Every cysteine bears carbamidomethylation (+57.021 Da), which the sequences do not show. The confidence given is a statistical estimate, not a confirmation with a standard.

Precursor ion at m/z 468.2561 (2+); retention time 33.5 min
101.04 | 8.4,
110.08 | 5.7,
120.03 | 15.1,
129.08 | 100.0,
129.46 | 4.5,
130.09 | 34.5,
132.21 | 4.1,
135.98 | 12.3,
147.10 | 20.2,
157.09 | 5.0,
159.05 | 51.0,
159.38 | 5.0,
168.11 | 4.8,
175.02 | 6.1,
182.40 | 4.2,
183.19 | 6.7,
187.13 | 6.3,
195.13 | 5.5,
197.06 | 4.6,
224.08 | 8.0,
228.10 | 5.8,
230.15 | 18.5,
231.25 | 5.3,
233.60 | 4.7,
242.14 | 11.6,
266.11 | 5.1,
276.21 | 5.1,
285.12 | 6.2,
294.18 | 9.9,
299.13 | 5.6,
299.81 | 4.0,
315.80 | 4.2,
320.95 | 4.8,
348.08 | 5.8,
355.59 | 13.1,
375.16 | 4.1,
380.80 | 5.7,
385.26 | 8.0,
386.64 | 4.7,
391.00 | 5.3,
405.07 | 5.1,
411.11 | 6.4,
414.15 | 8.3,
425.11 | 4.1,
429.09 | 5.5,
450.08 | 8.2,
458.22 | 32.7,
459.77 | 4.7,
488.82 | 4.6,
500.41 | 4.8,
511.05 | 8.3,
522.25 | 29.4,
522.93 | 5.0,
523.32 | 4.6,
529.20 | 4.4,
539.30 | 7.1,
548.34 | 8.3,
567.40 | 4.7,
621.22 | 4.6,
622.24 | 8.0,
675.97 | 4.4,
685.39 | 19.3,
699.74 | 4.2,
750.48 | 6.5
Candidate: SVKVPMM(+15.99)K (0.95)
Chemical formula: C40H74N10O11S2; Error: -0.4 ppm; Explained intensity: 37%; Neutral mass: 934.498 Da; Order not shown by the fragments: S1-V2
What each peak is:
  129.08 y1-H2O
  147.10 y1
  159.05 a2
  187.13 b2
  276.21 y2-H2O
  294.18 y2
  414.15 b4
  425.11 y3
  522.25 y4
  621.22 y5

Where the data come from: Taxon: Mus musculus. The proteins had been digested by trypsin. Fragment tolerance: 0.5 m/z.